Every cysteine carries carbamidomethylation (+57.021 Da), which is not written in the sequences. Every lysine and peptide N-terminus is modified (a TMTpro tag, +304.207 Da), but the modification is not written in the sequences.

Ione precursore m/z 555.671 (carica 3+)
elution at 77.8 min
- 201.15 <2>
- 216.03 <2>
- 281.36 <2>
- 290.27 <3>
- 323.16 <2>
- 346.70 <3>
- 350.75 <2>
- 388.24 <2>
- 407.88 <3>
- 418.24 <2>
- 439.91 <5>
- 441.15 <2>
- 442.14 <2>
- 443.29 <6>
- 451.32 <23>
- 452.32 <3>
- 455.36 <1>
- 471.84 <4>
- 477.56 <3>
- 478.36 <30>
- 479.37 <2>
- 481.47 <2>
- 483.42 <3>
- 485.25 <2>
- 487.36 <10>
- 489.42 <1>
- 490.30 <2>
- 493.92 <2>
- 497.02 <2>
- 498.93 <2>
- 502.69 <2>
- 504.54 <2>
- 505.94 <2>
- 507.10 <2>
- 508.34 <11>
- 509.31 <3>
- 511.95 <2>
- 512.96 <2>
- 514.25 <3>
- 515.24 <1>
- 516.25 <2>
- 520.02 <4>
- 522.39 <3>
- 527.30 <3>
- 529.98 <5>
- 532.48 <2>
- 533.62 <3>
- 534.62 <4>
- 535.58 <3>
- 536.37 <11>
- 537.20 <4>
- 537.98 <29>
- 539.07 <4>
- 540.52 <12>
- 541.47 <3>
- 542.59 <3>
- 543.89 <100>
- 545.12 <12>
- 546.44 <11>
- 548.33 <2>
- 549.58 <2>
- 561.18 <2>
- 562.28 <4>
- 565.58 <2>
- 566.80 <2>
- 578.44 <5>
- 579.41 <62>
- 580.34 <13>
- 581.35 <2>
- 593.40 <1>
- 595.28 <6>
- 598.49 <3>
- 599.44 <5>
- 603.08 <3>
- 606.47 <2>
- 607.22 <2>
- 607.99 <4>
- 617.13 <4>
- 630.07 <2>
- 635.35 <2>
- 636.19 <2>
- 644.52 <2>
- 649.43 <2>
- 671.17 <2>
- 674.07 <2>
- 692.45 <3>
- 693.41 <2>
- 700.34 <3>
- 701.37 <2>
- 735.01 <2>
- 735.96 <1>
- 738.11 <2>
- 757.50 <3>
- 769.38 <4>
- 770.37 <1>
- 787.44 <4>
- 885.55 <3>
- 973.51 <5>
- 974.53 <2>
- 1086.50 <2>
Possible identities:
* ANPLSWIQK [99%]
Modified residues: only the fixed ones
Backbone bonds with an ion: 6 of 8
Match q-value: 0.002
Precursor neutral mass: 1663.991 Da
Residues the ladder does not order: A1-N2, P3-L4
Fragment annotation: {"543.89": "b7++", "579.41": "y2", "478.36": "b6-H2O++", "451.32": "y1", "580.34": "y2 13C", "487.36": "b6++", "973.51": "b6", "439.91": "y4++", "787.44": "b5", "452.32": "y1 13C", "692.45": "y3", "700.34": "b4", "483.42": "y5++", "490.30": "b2", "350.75": "b4++", "974.53": "b6 13C", "693.41": "y3 13C"}

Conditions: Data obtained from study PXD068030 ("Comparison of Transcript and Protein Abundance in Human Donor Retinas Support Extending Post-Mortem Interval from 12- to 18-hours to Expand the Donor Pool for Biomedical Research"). The specimen is from Homo sapiens. Experimental condition: material: retina (macular punch inferior to fovea); mixed in multiplex: post-mortem interval 12 h and 18 h, 7 donors; fraction: high pH fraction 35% acetonitrile. Protein digestion was performed with trypsin. How were the spectra acquired? On Orbitrap Eclipse, using CID. Fragment masses are of low resolution, good to about 0.5 m/z.